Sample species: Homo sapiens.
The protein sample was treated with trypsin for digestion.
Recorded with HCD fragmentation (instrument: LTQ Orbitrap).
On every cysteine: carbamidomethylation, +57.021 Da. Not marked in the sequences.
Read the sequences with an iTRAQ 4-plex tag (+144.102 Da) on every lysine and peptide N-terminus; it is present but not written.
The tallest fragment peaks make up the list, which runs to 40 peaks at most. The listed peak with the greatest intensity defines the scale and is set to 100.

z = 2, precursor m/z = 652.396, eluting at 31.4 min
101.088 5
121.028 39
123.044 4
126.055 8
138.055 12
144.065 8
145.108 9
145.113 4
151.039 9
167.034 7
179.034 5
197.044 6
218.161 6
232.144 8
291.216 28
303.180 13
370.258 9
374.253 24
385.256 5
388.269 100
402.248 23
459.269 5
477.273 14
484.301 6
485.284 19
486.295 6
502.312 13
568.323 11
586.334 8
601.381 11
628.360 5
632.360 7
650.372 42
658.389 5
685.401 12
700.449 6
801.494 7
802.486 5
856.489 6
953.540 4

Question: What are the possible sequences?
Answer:
1) SAVTTVVNPK, probability 0.99

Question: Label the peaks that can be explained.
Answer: 232.14 is b1; 291.22 is y1; 303.18 is b2; 370.26 is y2-H2O; 374.25 is a3; 388.27 is y2; 402.25 is b3; 484.30 is y3-H2O; 485.28 is b4-H2O; 502.31 is y3; 586.33 is b5-H2O; 601.38 is y4; 685.40 is b6-H2O; 700.45 is y5; 801.49 is y6; 802.49 is b7

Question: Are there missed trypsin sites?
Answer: Count: 0.

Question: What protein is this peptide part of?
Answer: Integrin beta-1 (ITGB1, P05556), residues 785 to 794.

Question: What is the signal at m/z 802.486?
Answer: The m/z 802.486 peak is b7, meaning the first 7 residues (SAVTTVV), charge 1+.

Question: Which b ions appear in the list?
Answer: b1, b2, b3 and b7.